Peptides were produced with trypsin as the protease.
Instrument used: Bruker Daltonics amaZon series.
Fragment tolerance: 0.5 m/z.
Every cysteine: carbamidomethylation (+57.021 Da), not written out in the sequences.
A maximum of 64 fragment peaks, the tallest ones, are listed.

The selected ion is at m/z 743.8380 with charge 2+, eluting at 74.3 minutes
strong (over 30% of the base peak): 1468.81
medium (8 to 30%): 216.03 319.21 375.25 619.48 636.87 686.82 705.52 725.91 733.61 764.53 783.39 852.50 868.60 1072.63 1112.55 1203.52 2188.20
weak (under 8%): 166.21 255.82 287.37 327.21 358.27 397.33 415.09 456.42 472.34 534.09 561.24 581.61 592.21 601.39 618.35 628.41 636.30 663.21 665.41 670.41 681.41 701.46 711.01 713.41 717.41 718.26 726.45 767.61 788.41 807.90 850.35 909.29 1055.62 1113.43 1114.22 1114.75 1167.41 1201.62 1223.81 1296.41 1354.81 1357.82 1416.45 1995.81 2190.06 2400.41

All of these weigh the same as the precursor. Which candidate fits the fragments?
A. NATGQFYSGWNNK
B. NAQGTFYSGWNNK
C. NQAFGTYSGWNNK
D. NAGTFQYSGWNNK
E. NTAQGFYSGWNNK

The peptide is NTAQGFYSGWNNK (E). The number of matched b and y ions is 10 for A, 9 for B, 8 for C, 8 for D and 14 for E.

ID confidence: secure, 99%
Labelled peaks: 375.25 [y3], 561.24 [y4], 618.35 [y5], 705.52 [y6], 868.60 [y7], 1072.63 [y9], 636.30 [y11^2], 686.82 [y12^2], 216.03 [b2], 287.37 [b3], 415.09 [b4], 472.34 [b5], 619.48 [b6], 1112.55 [b10], 358.27 [y3-NH3], 850.35 [y7-H2O], 1055.62 [y9-NH3], 1354.81 [y12-H2O], 397.33 [b4-H2O], 764.53 [b7-H2O], 852.50 [b8-NH3], 909.29 [b9-NH3], 1113.43 [b10 iso1]